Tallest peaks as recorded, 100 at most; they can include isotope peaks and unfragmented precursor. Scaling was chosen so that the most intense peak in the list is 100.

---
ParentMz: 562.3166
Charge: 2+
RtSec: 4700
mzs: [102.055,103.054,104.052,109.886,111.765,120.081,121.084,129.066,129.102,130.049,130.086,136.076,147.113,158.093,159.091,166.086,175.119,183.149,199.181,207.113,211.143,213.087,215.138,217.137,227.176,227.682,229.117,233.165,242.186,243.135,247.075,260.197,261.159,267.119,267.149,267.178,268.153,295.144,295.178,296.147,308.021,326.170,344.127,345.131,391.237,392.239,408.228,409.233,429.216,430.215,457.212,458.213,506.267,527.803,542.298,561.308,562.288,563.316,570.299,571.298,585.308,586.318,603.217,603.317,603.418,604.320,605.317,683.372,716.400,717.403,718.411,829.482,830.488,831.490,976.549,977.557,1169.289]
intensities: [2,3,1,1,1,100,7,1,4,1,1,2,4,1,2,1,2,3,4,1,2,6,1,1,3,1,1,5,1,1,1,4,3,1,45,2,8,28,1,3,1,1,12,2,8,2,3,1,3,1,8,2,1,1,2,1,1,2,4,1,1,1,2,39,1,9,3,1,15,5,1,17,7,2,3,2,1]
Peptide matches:
#1 FFILPDMLK, 0.99
Modified residues: none; Elemental formula: C56H86N10O12S; Monoisotopic mass: 1122.6147 Da; Mass error: +3.5 ppm; Bonds covered: 8 of 8; Measured neutral mass: 1122.619 Da
Identified fragments: immonium M at 104.052; immonium F at 120.081; immonium F iso1 at 121.084; y1-H2O+ at 129.102; y1-NH3+ at 130.086; y1+ at 147.113; internal LP-CO at 183.149; internal IL-CO at 199.181; internal LP at 211.143; internal PD at 213.087; internal IL at 227.176; internal FI-CO at 233.165; y2-H2O+ at 242.186; internal DM at 247.075; y2+ at 260.197; internal FI at 261.159; a2+ at 267.149; a2+ iso1 at 268.153; b2+ at 295.144; b2+ iso1 at 296.147; internal LPD at 326.170; internal PDM at 344.127; internal PDM iso1 at 345.131; y3+ at 391.237; y3+ iso1 at 392.239; b3+ at 408.228; b3+ iso1 at 409.233; internal LPDM at 457.212; internal LPDM iso1 at 458.213; y4+ at 506.267; y5-H2O+ at 585.308; y5+ at 603.317; y5+ iso1 at 604.320; y6+ at 716.400; y6+ iso1 at 717.403; y6+ iso2 at 718.411; y7+ at 829.482; y7+ iso1 at 830.488; y7+ iso2 at 831.490; y8+ at 976.549; y8+ iso1 at 977.557

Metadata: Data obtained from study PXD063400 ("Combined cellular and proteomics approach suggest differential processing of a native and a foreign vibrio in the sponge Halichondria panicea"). The sample: organism: Halichondria panicea; material: dissociated sponge cells. Proteins were cut into peptides with trypsin. Acquired on Q Exactive Plus with HCD.